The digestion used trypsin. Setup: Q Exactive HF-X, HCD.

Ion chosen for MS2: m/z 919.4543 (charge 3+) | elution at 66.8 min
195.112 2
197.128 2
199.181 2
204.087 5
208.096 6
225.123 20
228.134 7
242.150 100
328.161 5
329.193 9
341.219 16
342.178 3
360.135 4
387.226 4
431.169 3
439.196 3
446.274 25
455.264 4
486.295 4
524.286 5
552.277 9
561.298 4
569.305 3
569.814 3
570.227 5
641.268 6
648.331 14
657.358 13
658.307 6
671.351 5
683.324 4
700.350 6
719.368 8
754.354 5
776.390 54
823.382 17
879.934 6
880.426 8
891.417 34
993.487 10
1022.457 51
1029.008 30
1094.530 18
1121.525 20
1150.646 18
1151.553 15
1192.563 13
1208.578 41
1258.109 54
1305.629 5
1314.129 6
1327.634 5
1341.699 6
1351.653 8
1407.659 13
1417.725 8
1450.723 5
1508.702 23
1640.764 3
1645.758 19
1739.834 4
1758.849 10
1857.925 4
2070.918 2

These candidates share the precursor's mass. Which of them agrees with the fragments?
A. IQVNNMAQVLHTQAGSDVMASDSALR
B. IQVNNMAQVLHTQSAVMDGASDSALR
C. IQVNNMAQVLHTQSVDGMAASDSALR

B, peptide IQVNNMAQVLHTQSAVMDGASDSALR.

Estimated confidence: confident, 99%
Annotated peaks:
  225.123 b2-NH3
  228.134 internal-QV
  242.150 b2
  328.161 internal-VNN
  341.219 b3
  342.178 internal-QVN
  360.135 internal-NNM
  431.169 internal-NNMA
  446.274 y4
  455.264 b4
  552.277 b5-NH3
  561.298 y5
  569.305 b5
  648.331 y6
  683.324 b6-NH3
  700.350 b6
  719.368 y7
  754.354 b7-NH3
  776.390 y8
  823.382 y16++
  879.934 y17++
  891.417 y9
  993.487 y19++
  1022.457 y10
  1029.008 y20++
  1094.530 y21++
  1121.525 y11
  1151.553 y22++
  1192.563 y12
  1208.578 y23++
  1258.109 y24++
  1407.659 y14
  1508.702 y15
  1645.758 y16
  1758.849 y17
  1857.925 y18